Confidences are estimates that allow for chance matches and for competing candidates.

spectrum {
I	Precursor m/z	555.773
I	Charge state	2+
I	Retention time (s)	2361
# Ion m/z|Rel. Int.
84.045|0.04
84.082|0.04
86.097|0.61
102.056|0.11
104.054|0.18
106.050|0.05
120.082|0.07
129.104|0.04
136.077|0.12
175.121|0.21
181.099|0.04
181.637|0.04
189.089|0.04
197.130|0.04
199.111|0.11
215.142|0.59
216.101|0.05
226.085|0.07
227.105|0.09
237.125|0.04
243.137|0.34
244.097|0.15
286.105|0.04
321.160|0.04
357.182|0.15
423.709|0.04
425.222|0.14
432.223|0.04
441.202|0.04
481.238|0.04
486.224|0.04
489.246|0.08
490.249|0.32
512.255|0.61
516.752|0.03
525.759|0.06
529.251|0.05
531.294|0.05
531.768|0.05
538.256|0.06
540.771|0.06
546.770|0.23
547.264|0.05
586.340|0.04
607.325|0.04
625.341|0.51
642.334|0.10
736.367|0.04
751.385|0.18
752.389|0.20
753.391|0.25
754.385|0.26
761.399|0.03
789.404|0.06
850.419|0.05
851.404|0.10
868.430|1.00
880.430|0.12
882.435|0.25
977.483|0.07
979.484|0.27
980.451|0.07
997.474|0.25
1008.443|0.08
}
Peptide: LENELSSYR (prob. 99%)
Modifications: none
Chemical formula: C47H75N13O18
Share of listed intensity explained: 60%
Cleavages seen: 7 of 8
Source protein: COP9 signalosome complex subunit 1 (CSN1, P45432)
Location: 122-130
Species: Arabidopsis thaliana
Interpreted peaks: 84.045 -> E-H2O immonium; 86.097 -> L/I immonium; 102.056 -> E immonium; 136.077 -> Y immonium; 175.121 -> y(1); 215.142 -> a(2); 216.101 -> int(EN-CO); 226.085 -> int(EN-H2O); 243.137 -> b(2); 244.097 -> int(EN); 321.160 -> y(2)-NH3; 357.182 -> b(3); 425.222 -> y(3); 486.224 -> b(4); 512.255 -> y(4); 607.325 -> y(5)-H2O; 625.341 -> y(5); 736.367 -> y(6)-H2O; 754.385 -> y(6); 850.419 -> y(7)-H2O; 851.404 -> y(7)-NH3; 868.430 -> y(7); 980.451 -> y(8)-NH3; 997.474 -> y(8)

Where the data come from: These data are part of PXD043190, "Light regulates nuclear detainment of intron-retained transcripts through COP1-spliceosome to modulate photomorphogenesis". Source species: Arabidopsis thaliana. Experimental condition: genotype: DCS2 overexpression (YFP tag); treatment: immunoprecipitation bait DCS2 (YFP tag). Digestion of the proteins employed trypsin. For these measurements the instrument was Orbitrap Fusion and fragmentation was done by HCD.